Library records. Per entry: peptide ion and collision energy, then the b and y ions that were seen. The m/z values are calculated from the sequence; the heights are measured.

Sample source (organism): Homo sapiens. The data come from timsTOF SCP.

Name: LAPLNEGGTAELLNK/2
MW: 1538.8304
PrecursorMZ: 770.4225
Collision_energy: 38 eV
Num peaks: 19
261.156 56 y2
374.240 68 y3
395.265 73 b4
487.324 71 y4
509.308 67 b5
616.366 57 y5
638.351 63 b6
687.404 73 y6
695.372 27 b7
752.394 34 b8
845.473 57 y8
853.441 51 b9
902.494 92 y9
924.479 32 b10
1031.537 33 y10
1053.521 37 b11
1145.580 100 y11
1258.664 6 y12
1355.717 28 y13

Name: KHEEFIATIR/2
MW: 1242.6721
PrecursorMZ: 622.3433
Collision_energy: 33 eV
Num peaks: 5
389.251 67 y3
720.440 65 y6
849.483 38 y7
978.525 100 y8
1115.584 35 y9

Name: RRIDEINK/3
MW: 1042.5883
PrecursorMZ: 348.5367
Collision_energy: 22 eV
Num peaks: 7
261.156 62 y2
271.164 100 b4 2+
335.685 83 b5 2+
392.227 57 b6 2+
449.249 96 b7 2+
541.320 78 b4
670.363 44 b5

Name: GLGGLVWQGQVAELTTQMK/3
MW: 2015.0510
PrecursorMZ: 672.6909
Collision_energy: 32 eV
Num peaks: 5
497.308 100 b6
721.391 79 y6
850.434 78 y7
921.471 92 y8
1020.539 59 y9

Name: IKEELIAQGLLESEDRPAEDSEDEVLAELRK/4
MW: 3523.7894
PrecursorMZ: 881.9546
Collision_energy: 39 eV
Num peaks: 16
371.229 33 b3
414.769 57 y7 2+
416.298 52 y3
536.803 100 y9 2+
545.341 37 y4
613.356 36 b5
616.378 29 y5
726.440 59 b6
729.462 55 y6
797.477 20 b7
828.530 44 y7
850.921 41 y15 2+
925.535 38 b8
957.573 49 y8
1094.522 50 y19 2+
1095.641 30 b10

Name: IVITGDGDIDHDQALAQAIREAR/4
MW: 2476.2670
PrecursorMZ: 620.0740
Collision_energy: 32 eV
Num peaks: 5
626.296 83 b12 2+
739.895 50 y13 2+
797.408 100 y14 2+
843.480 48 y7
1025.999 44 y19 2+

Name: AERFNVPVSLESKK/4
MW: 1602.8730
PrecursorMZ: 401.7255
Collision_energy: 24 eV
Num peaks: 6
357.188 79 b3
362.240 70 y3
491.282 93 y4
618.299 100 b5
691.398 55 y6
790.467 24 y7

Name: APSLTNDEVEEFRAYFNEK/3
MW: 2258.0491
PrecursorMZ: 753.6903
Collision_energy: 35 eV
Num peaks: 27
256.129 30 b3
276.155 45 y2
369.213 35 b4
390.198 26 y3
470.261 37 b5
537.267 16 y4
537.772 43 y8 2+
584.304 4 b6
602.293 43 y9 2+
666.815 43 y10 2+
699.331 26 b7
700.330 36 y5
716.349 34 y11 2+
771.367 21 y6
780.370 36 b14 2+
780.870 18 y12 2+
828.373 32 b8
838.384 49 y13 2+
861.902 28 b15 2+
895.405 29 y14 2+
927.442 44 b9
945.929 100 y15 2+
992.458 45 b17 2+
1002.471 25 y16 2+
1045.987 52 y17 2+
1094.513 28 y18 2+
1185.527 25 b11